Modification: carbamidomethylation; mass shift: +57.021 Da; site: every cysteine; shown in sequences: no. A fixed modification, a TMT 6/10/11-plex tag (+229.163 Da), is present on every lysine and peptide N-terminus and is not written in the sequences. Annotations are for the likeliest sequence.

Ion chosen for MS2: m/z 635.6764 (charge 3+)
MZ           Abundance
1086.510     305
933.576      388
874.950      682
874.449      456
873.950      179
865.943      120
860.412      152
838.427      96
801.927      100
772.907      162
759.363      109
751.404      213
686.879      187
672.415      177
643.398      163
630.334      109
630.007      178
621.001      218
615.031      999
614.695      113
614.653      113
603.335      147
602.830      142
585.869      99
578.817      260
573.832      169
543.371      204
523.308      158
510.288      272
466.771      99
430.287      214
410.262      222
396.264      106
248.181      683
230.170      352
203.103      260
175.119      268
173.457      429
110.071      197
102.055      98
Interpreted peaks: imm E at 102.055 | y1 at 175.119 | intact tag at 230.170 | b3++ at 410.262 | b5++ at 523.308 | b6++ at 573.832 | precursor-NH3+++ at 630.007 | b8++ at 686.879 | b9++ at 751.404 | y6 at 759.363 | y11++ at 772.907 | b10++ at 801.927 | y7 at 860.412 | y9 at 1086.510
ID: MTKPETPEETQR (99%)
Mods: only the fixed ones | Precursor error: -0.3 ppm | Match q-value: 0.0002 | Protein: Sterile alpha motif domain-containing protein 15 (SAMD15, Q9P1V8) | Residues: 235-246 | Protein's organism: Homo sapiens | Measured neutral mass: 1904.007 Da | Stretches of unproven order: T2-K3, P4-E5, P7-E8

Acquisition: Sample source (organism): Homo sapiens. Enzyme used for proteolysis: trypsin. Data were collected with HCD fragmentation on Orbitrap Fusion.